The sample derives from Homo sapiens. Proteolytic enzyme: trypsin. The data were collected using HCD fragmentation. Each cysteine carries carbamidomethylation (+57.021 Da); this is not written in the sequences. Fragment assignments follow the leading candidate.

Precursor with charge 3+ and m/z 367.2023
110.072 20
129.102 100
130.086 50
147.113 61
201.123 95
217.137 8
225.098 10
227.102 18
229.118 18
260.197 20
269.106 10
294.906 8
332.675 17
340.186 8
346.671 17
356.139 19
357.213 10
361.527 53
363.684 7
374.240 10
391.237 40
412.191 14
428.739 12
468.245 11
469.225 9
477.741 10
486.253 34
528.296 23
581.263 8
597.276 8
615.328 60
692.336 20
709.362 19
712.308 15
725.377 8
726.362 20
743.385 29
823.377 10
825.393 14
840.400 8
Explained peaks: 147.11 [y1], 260.20 [y2], 391.24 [y3], 528.30 [y4], 615.33 [y5], 743.39 [y6], 428.74 [y7(2+)], 486.25 [y8(2+)], 357.21 [b3], 709.36 [b6], 840.40 [b7], 129.10 [y1-18], 130.09 [y1-17], 725.38 [y6-18], 726.36 [y6-17], 363.68 [y6-17(2+)], 477.74 [y8-17(2+)], 227.10 [b2-17], 340.19 [b3-17], 468.25 [b4-17], 692.34 [b6-17], 346.67 [b6-17(2+)], 823.38 [b7-17], 412.19 [b7-17(2+)], 361.53 [prec-17(3+)], 201.12 [int. DL-28], 225.10 [int. SH], 229.12 [int. DL], 269.11 [int. HM], 356.14 [int. SHM], 469.23 [int. SHMI], 110.07 [immonium H]
Candidate: KDLQSHMIK (confidence 0.99)
Formula: C47H82N14O14S | Calculated monoisotopic mass: 1098.5856 Da | Error: -0.4 ppm | Intensity explained: 90% | Species: Homo sapiens | Observed mass: 1098.585 Da